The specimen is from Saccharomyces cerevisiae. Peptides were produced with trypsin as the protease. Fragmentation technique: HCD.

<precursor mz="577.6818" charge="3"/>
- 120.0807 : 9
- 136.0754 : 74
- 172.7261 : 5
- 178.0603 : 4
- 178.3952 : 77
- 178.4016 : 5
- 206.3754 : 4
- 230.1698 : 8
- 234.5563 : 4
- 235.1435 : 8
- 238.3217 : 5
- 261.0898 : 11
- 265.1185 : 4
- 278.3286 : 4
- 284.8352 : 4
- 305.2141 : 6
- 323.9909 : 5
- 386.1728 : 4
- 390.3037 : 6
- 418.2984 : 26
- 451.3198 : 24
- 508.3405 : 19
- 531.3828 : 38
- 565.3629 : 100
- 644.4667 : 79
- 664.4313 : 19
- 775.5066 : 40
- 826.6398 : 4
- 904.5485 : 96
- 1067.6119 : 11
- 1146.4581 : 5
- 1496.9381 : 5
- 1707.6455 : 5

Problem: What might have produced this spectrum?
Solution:
1. [TMTpro]-ILIMEYVGGK[TMTpro], firm, 99%

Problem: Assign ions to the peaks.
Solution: 565.36 = y3; 904.55 = b5; 644.47 = b3; 136.08 = immonium Y; 775.51 = b4; 531.38 = b2; 418.30 = b1; 451.32 = y1; 664.43 = y4; 508.34 = y2; 1067.61 = b6; 261.09 = internal ME; 305.21 = tag ion; 390.30 = a1

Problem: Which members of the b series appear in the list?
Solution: b1, b2, b3, b4, b5 and b6.

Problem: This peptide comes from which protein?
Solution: ABC1 family protein MCP2 (MCP2, Q06567), residues 295 to 304.